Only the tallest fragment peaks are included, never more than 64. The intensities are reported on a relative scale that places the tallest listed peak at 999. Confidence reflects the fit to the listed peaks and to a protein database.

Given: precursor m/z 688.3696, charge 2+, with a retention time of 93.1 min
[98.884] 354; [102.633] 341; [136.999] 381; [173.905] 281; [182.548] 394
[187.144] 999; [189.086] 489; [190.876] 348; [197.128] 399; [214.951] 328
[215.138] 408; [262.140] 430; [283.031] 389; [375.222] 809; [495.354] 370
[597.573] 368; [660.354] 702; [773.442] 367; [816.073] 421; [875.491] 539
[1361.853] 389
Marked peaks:
* 262.140 = y(2) +DK
* 375.222 = y(3) +L
* 660.354 = y(6) +ADV
* 773.442 = y(7) +I
* 215.138 = b(2) +LT
* 197.128 = b(2)-18
* 187.144 = a(2)
* 189.086 = internal TS
Candidates, best first:
1. LTSEATIADVLDK (0.90)
Mods: none; Formula: C59H102N14O23; Theoretical neutral mass: 1374.7242 Da; Protein match: Peroxisomal multifunctional enzyme type 2 (HSD17B4, A0A671UV56); Residues: 422-434; Species: Sparus aurata; Precursor neutral mass: 1374.725 Da; Order not fixed by the main ion series: L1-T2, S3-T6, A8-V10, D12-K13

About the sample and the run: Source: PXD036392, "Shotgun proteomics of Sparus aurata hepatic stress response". Taxonomy: Sparus aurata. Conditions of this sample: material: liver; trial: hypoxia; time: 48 h. Cleavage enzyme: trypsin. Acquired on Q Exactive.